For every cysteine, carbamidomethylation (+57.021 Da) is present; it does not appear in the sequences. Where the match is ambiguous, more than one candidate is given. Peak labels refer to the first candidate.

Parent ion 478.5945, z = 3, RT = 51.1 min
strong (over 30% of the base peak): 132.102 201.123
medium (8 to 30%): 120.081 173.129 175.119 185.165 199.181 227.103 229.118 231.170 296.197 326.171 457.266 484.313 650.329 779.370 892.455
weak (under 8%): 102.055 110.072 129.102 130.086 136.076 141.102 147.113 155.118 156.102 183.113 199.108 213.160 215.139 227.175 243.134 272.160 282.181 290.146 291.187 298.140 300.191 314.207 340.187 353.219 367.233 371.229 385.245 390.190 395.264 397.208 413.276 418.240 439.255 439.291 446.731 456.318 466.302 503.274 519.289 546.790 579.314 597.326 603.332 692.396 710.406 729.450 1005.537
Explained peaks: y1 (175.12), y2 (290.15), y3 (418.24), y4 (519.29), y5 (650.33), y6 (779.37), y6(2+) (390.19), y7 (892.46), y7(2+) (446.73), y8 (1005.54), y8(2+) (503.27), y9(2+) (546.79), y10(2+) (603.33), b2 (229.12), a2 (201.12), a3 (314.21), internal IL-CO (199.18), internal LE-CO (215.14), internal IL (227.18), internal LE (243.13), E immonium (102.06)
Candidate: DILSLLEMTKDR
Match confidence: 99%
Modifications: none
Molecular formula: C61H108N16O21S
Calculated monoisotopic mass: 1432.7596 Da
Precursor error: +1.5 ppm
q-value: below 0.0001
From protein: Histidinol-phosphate aminotransferase (hisC, B6EJ89)
Residues: 162-173
Species: Aliivibrio salmonicida

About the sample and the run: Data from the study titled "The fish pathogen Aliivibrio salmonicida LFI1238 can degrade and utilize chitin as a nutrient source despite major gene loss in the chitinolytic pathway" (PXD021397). Origin (species): Aliivibrio salmonicida LFI1238. The sample: strain: LFI1238; medium: minimal medium with 1% beta-chitin as sole carbon source; time: mid-exponential phase. Proteins were cut into peptides with trypsin. Acquisition details: instrument Q Exactive, fragmentation HCD.